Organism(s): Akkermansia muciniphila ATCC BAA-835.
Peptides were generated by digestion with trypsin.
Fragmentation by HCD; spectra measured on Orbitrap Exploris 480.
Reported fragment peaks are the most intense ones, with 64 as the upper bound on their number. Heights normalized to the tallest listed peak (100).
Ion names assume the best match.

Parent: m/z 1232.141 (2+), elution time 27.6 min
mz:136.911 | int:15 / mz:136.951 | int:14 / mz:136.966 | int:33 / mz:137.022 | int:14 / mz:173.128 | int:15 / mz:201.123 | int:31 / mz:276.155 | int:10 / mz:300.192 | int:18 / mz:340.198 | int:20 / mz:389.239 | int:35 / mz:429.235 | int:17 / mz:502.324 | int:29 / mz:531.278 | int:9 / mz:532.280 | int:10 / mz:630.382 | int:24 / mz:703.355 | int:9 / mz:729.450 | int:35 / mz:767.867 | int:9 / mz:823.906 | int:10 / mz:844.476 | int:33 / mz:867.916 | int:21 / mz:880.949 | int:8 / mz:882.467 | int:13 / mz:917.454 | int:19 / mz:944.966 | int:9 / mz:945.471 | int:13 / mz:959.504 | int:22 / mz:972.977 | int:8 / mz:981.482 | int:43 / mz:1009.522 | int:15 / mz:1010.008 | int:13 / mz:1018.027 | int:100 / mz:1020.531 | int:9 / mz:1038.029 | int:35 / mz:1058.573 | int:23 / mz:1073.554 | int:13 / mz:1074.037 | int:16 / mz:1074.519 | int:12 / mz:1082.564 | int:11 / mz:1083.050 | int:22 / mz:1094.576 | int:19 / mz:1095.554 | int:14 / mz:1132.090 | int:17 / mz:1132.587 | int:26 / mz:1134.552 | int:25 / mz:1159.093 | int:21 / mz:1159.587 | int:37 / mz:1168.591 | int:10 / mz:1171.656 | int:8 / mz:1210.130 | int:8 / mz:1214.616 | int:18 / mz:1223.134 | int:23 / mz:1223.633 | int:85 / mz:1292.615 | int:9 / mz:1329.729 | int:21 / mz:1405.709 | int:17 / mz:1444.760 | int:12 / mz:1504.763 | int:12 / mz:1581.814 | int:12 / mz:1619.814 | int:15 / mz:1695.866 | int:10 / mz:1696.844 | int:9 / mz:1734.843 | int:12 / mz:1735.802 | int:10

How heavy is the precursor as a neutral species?
2462.267 Da [(m/z − 1.00728) × 2].

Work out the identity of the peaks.
173.13 is a2, 201.12 is b2, 276.16 is y2, 300.19 is b3, 340.20 is internal-PNK, 389.24 is y3, 429.24 is b4, 502.32 is y4, 630.38 is y5, 703.36 is b13^2, 729.45 is y6, 844.48 is y7, 867.92 is b16^2, 882.47 is b8, 917.45 is b17^2, 959.50 is y8, 972.98 is b18-NH3^2, 981.48 is b18^2, 1009.52 is y18-NH3^2, 1018.03 is y18^2, 1038.03 is b19^2, 1058.57 is y9, 1073.55 is y19-H2O^2, 1074.04 is y19-NH3^2, 1094.58 is b20^2, 1132.09 is y20^2, 1132.59 is y20^2+i, 1134.55 is b10, 1159.09 is b21^2, 1159.59 is b21^2+i, 1171.66 is y10, 1223.13 is parent-H2O^2, 1223.63 is parent-NH3^2, 1292.62 is b12, 1329.73 is y12, 1405.71 is b13, 1444.76 is y13, 1504.76 is b14, 1581.81 is y14, 1619.81 is b15, 1695.87 is y15, 1734.84 is b16

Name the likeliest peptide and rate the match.
TVVEPNKNHDSAIVDDVQILEK [99%]

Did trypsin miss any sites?
1, located after K7.